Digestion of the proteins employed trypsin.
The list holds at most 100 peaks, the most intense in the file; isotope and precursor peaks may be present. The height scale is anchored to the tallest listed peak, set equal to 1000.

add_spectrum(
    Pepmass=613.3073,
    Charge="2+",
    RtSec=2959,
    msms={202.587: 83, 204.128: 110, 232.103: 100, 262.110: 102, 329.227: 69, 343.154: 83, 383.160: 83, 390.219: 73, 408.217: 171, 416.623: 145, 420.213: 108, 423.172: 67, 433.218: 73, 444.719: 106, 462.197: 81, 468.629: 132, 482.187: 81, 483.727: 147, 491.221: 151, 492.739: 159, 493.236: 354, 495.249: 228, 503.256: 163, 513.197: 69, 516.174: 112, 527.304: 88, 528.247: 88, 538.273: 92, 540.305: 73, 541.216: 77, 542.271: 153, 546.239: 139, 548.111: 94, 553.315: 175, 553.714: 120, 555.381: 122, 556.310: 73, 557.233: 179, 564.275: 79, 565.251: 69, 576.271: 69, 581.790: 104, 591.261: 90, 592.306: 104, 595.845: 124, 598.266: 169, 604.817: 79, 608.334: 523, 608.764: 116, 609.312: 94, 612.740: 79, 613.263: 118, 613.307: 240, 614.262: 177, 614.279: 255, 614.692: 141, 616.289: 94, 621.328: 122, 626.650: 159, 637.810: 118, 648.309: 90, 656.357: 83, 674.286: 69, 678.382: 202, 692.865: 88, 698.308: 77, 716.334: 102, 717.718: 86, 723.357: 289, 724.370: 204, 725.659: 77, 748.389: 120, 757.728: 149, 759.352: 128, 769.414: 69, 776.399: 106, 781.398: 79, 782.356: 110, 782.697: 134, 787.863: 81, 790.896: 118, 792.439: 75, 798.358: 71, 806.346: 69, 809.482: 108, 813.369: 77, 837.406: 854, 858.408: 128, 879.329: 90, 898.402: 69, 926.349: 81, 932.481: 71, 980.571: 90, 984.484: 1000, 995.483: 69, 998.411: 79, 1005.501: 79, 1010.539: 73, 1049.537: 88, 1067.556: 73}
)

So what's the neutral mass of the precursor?
Neutral mass: 1224.600 Da; formula: (m/z − 1.00728) × 2.

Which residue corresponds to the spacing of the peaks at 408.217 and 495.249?
It works out to 87.032, which fits serine (S) (residue mass 87.032).

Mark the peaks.
204.13: y2+ +GK | 408.22: y4+ +GF | 495.25: y5+ +S | 608.33: y6+ +L | 723.36: y7+ +D | 837.41: y8+ +N | 984.48: y9+ +F | 492.74: y9++ | 542.27: y10++ +V | 503.26: b5+ | 483.73: y9-H2O++ | 858.41: b9-NH3+ | 613.31: prec++

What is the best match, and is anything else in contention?
  AAVFNDLSGFGK (almost certain, 99%)

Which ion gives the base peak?
m/z 984.484 is assigned as y9+, that is, the last 9 residues (FNDLSGFGK), charge 1+.

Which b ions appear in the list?
b5.